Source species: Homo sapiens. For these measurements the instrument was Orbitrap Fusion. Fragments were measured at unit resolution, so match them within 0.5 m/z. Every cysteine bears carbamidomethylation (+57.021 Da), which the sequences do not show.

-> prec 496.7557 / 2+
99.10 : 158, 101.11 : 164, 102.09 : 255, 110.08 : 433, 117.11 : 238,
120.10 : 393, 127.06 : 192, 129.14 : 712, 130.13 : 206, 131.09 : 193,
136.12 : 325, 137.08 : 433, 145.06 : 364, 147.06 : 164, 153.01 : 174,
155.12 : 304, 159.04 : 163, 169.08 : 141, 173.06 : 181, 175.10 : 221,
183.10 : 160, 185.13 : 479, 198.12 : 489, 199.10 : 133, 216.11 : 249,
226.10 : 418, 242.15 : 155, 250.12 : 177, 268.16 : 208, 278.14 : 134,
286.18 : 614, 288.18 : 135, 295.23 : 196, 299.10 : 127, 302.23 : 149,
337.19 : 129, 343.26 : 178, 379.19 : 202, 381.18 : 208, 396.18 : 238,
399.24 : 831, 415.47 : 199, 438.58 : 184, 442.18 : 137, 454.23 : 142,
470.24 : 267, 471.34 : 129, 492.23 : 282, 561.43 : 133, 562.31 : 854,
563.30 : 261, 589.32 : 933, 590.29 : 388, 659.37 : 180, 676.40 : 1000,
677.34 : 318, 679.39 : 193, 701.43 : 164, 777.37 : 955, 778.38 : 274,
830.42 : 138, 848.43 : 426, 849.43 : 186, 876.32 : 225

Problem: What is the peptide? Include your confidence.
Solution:
* GSATNYITR(+10) | very high, 99%

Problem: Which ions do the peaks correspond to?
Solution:
mz,ion
117.11,a2
127.06,b2-H2O
136.12,imm Y
145.06,b2
185.13,y1
198.12,b3-H2O
216.11,b3
268.16,y2-H2O
286.18,y2
299.10,b4-H2O
399.24,y3
562.31,y4
563.30,y4 13C
659.37,y5-NH3
676.40,y5
677.34,y5 13C
777.37,y6
778.38,y6 13C
830.42,y7-H2O
848.43,y7
849.43,y7 13C

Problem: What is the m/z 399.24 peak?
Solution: m/z 399.24 is y3: the last 3 residues (ITR), charge 1+.